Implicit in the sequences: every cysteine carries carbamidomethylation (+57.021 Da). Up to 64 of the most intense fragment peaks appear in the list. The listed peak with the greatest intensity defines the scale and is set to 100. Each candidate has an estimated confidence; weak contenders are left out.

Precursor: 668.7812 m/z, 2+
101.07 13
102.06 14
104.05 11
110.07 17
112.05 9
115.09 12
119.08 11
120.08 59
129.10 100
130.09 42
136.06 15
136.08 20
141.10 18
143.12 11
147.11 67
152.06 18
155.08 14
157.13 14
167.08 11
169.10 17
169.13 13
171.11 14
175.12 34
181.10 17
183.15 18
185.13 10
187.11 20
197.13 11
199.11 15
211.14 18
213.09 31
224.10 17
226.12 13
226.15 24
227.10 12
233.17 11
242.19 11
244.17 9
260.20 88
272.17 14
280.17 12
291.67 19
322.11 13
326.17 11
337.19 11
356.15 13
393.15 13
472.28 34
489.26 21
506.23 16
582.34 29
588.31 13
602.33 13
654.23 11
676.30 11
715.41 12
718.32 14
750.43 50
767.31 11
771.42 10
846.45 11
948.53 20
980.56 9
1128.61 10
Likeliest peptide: TCS[Phospho]HDALPDLK
Confidence in the match: 90%
Alternative assignments: T[Phospho]CSHDALPDLK, probability 10%
Positional isomers that this scan does not fully resolve.
PTMs: phosphorylation on S3; Chemical formula: C52H86N15O22PS; Matched intensity: 32%; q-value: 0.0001; Protein match: Uncharacterized protein (NCU08541, Q7SBK9); Measured neutral mass: 1335.548 Da; Residues whose order the peaks leave open: T1-H4, D5-L7, P8-D9
Peak identities, taking the likeliest candidate: 129.10 [y1-H2O+], 260.20 [y2+], 147.11 [y1+], 130.09 [y1-NH3+], 472.28 [y4+], 489.26 [y9-H3PO4++], 110.07 [imm. H], 654.23 [b6-H3PO4+], 767.31 [b7-H3PO4+], 242.19 [y2-H2O+], 771.42 [y7+]

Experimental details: Sample organism: Neurospora crassa. Proteolytic enzyme: trypsin. Recorded on Q Exactive.